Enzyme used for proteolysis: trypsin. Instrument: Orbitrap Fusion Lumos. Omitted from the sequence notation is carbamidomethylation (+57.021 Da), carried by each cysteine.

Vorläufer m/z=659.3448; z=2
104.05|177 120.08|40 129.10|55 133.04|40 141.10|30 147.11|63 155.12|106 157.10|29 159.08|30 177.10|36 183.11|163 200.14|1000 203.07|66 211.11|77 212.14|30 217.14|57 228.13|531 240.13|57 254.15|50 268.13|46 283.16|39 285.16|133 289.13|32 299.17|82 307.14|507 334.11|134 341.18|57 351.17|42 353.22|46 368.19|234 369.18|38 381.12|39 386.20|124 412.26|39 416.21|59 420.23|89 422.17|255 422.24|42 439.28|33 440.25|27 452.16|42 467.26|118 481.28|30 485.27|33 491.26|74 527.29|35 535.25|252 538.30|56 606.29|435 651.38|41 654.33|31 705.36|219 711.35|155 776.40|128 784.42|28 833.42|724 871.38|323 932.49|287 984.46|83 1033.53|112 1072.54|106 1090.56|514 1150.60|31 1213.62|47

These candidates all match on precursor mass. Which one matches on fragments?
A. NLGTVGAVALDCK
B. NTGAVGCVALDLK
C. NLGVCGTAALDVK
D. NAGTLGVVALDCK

A
Tally of matched b and y ions: 15 for A, 1 for B, 5 for C and 7 for D.

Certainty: 0.99
Fragment assignments: 147.11: y1 | 307.14: y2 | 422.17: y3 | 535.25: y4 | 606.29: y5 | 705.36: y6 | 776.40: y7 | 833.42: y8 | 932.49: y9 | 1033.53: y10 | 1090.56: y11 | 228.13: b2 | 285.16: b3 | 386.20: b4 | 485.27: b5 | 129.10: y1-H2O | 289.13: y2-H2O | 1072.54: y11-H2O | 211.11: b2-NH3 | 268.13: b3-NH3 | 368.19: b4-H2O | 369.18: b4-NH3 | 467.26: b5-H2O | 200.14: a2 | 157.10: internal VG | 159.08: internal GT | 299.17: internal GAVA | 133.04: imm(C(cam))